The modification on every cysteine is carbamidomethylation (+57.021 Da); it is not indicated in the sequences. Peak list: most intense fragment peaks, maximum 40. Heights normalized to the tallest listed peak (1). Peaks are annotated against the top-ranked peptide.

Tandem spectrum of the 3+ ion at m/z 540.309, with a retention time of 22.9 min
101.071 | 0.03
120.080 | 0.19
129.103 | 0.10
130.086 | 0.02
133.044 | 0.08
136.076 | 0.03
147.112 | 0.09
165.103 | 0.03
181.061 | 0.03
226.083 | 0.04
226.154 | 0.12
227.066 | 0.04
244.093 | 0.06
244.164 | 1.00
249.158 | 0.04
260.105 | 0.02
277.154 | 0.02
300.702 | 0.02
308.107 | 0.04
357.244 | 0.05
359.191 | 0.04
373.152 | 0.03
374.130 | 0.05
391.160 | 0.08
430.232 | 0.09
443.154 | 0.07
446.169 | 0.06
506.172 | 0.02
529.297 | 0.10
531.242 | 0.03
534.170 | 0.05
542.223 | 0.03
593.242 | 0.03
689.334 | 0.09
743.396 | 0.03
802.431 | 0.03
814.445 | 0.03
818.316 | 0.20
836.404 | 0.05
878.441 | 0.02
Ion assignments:
mz,ion
878.44,y8
814.45,y8-CH4SO
120.08,imm(F)
First choice: FRKPVIAGDTLVM(+15.99)R (0.60)

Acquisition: In terms of species, the sample is from Arabidopsis thaliana. Experimental condition: strain: Col-0; material: seedling nuclei; time: 15-day-old seedlings; medium: MS medium with 1% sucrose; extract: nuclear protein extract. The proteins had been digested by trypsin. The mass spectrometer used for acquisition was Q Exactive Plus.